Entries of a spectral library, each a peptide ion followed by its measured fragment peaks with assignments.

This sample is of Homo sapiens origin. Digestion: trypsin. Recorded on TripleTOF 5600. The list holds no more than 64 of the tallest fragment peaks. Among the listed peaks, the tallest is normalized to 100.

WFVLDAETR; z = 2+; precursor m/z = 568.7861
86.094 20 immonium L/I
120.078 63 immonium F
159.094 12 immonium W
182.089 13
255.136 41
272.171 33
292.125 13
320.121 64
346.160 13
422.214 12
433.194 20
434.234 16
439.221 12
444.253 17
473.207 14
476.240 24 y4
476.269 51
504.213 13
591.268 40 y5
591.300 64
596.310 20
629.316 20
629.360 12
695.372 8
704.351 52 y6
704.369 100 a6
704.393 36
709.385 12
732.382 13 b6
738.406 12
745.397 8
760.368 8
791.400 8
795.463 9
817.407 20
817.459 76
826.430 8
861.413 8 b7
881.439 8
886.525 9
902.439 8
936.527 12
969.573 8
1031.551 8
1088.512 8
1108.515 8
How sure: 99%

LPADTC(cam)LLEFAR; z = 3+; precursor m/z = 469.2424
86.095 31 immonium L/I
175.119 18 y1
234.122 14
251.143 11
356.210 11
375.161 12
386.702 11
393.218 25 y3
397.216 11 b4
434.220 11
443.240 15
458.303 28
465.247 12
504.247 20 y4-H2O
515.287 29
522.258 100 y4
522.281 43
531.354 11
545.321 27
549.264 11
567.282 25
611.407 13
612.289 14
628.406 25
629.428 11
635.339 31 y5
635.372 48
640.292 15
658.288 59 b6
658.333 11
672.342 17
692.374 46
692.403 60
698.383 8
702.830 8
711.335 8
743.385 24
753.370 15 b7-H2O
771.380 63 b7
787.400 8
834.406 9
884.450 31 b8
886.473 6
946.469 6
1010.446 6
1094.547 6
How sure: 98%

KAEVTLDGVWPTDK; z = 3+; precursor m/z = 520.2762
84.081 6 immonium K-NH3
86.098 13 immonium L/I
120.081 9
129.104 9 y1-H2O
155.085 6
159.094 18 immonium W
226.119 9
229.120 8 internal EV
262.136 12 y2
311.170 6 b3-H2O
315.150 11 y5-NH3^2+
323.668 9 y5^2+
329.182 9 b3
363.186 6 y3
373.181 8
380.162 10
412.224 6
428.253 14 b4
434.255 6
436.718 12
442.231 11 y4-H2O
456.246 11
460.235 27
460.244 28 y4
460.253 29
460.261 16
481.727 15
500.220 6
511.297 16 b5-H2O
529.306 21 b5
531.264 7
579.786 13
591.316 8
591.805 6
595.308 6
607.251 8
628.286 6
628.320 8 y5-H2O
629.277 6
642.392 18 b6
646.321 100 y5
647.312 9
671.814 9
720.807 9
721.321 6
733.394 9
734.314 6
739.385 7 b7-H2O
757.415 11 b7
772.355 11
802.407 11 y7
814.396 10
814.409 11
814.433 38 b8
814.456 16
885.453 7
895.465 9
895.517 11
913.482 14
913.498 12 b9
913.515 14
917.451 12 y8
962.436 8
How sure: 99%

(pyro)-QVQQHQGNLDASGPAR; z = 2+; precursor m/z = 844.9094
110.067 9
110.076 11
175.118 10 y1
183.118 11 a2
221.106 9
248.118 8
311.176 9 a3
326.184 10 y3-NH3
339.166 30 b3
356.200 9
383.206 11 y4-NH3
467.234 9 b4
478.279 12
487.272 11 y5
516.810 8
541.279 9 y6-NH3
558.292 36 y6
558.315 35
559.275 15
576.287 25
576.315 13
604.266 14
604.294 22 b5
611.797 14 y12^2+
621.315 13
666.829 11 y13-H2O^2+
673.310 13
673.334 14 y7
715.319 8 b6-NH3
730.854 8 y14-H2O^2+
732.357 30 b6
732.389 10
786.418 11 y8
789.371 9 b7
827.899 9
836.417 28 parent-NH3^2+
866.427 9
883.434 8 y9-NH3
886.379 8 b8-NH3
900.429 9
901.470 8
903.417 19 b8
957.461 26 y10
957.495 100
988.512 9
1016.490 13 b9
1067.499 8
1068.469 8
1068.515 16 y11-NH3
1068.552 11
1085.493 8
1085.550 50 y11
1085.586 9
1086.525 13
1131.550 15 b10
1205.591 8 y12-NH3
1222.553 12
1222.609 28 y12
1350.628 8 y13
1407.670 9
1494.678 8
How sure: 99%

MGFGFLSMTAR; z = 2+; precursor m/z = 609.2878
86.093 5
104.050 13 immonium M
120.077 39
136.075 5
175.115 6
177.096 8
183.146 4
189.065 12
205.093 13
233.162 6
262.113 14
291.112 9
330.177 4 y3-NH3
336.132 14 b3
347.201 7 y3
353.161 5
381.194 8
393.154 7 b4
393.169 5
409.188 5 internal GFGF
428.278 4
447.195 5
461.216 8 y4-NH3
478.238 21 y4
501.227 5
512.227 11 a5
522.272 4
540.225 5 b5
565.253 25
565.260 29
565.276 82 y5
600.289 9 parent-H2O^2+
653.317 5 b6
670.308 7
670.339 16
678.341 36
678.360 68 y6
678.377 19
678.385 13
686.316 6
766.431 8
782.434 8
805.382 4
825.393 5
825.401 8
825.426 51 y7
825.451 18
864.450 6 y8-H2O
865.423 5 y8-NH3
882.409 9
882.421 28
882.456 100 y8
882.501 7
883.436 4
895.515 4
977.594 4
1029.484 5
1029.499 4
1029.522 22 y9
1086.523 46 y10
1086.563 38
How sure: 99%